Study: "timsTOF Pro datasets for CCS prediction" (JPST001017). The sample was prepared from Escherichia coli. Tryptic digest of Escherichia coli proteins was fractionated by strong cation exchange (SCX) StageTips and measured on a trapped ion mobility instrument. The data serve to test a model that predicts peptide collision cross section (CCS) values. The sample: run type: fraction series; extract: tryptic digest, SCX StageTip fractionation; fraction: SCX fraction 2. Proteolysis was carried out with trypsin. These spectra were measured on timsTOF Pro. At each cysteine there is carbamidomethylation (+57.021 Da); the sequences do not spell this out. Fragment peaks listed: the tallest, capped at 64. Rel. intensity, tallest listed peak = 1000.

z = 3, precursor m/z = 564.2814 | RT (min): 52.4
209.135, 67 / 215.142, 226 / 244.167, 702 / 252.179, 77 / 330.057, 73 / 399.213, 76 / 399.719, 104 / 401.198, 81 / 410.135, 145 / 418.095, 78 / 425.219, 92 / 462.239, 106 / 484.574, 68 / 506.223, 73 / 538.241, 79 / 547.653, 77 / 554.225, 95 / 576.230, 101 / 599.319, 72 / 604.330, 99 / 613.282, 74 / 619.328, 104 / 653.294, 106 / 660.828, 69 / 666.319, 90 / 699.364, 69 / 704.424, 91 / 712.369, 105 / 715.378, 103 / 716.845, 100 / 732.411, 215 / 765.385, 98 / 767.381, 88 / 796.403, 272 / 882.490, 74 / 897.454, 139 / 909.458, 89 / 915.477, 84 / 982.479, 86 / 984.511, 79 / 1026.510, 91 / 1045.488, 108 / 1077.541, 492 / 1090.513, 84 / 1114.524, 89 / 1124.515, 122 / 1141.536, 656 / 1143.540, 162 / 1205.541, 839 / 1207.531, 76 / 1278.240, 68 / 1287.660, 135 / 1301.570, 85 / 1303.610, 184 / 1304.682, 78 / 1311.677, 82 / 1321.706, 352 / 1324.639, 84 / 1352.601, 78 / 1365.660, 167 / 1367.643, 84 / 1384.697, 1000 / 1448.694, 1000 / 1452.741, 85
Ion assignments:
ion	m/z
a2	215.142
y2	244.167
y4	506.223
y5	653.294
y9-CH4SO	984.511
y12-CH4SO	1384.697
y12	1448.694
Call: EIPM(ox)RPGQLFM(ox)DPK
Probability: 90%
Elemental formula: C74H119N19O22S2; Mass error: +0.3 ppm; Share of listed intensity explained: 29%; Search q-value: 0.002; Precursor neutral mass: 1689.822 Da; Order taken from the database: E1-I2, P3-L9, M11-D12, P13-K14